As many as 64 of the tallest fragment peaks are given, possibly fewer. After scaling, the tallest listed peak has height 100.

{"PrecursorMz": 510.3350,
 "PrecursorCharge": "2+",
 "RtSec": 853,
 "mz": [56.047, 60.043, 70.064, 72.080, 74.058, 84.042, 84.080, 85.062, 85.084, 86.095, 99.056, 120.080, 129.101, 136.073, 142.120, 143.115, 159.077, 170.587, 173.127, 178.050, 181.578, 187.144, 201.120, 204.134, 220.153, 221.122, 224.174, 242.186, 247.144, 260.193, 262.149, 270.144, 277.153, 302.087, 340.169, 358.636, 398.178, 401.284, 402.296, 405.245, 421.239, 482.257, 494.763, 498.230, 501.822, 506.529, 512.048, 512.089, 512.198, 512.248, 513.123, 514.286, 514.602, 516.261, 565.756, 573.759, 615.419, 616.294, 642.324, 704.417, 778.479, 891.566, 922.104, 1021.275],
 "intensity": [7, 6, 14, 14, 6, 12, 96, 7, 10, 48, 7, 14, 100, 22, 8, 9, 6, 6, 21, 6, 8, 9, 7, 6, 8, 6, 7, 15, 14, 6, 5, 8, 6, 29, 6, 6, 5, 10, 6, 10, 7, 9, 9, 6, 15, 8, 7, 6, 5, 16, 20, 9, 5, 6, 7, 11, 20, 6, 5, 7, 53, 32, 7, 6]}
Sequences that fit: {"KLYTLIIR": "probable, 95%"}
Elemental formula: C49H86N12O11; Monoisotopic mass: 1018.6539 Da; Precursor error: +1.5 ppm; Cleavages seen: 4 of 7; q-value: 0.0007
Ion assignments:
84.080,immonium K-NH3
85.084,immonium K-NH3 13C
86.095,immonium L/I
136.073,immonium Y
224.174,b2-H2O
242.186,b2
401.284,y3
405.245,b3
501.822,p-NH3++
615.419,y5
778.479,y6
891.566,y7

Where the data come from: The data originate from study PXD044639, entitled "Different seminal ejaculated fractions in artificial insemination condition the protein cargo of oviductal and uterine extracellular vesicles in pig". The sample was prepared from Sus scrofa domesticus. Proteins were cut into peptides with trypsin. Fragmentation type: CID.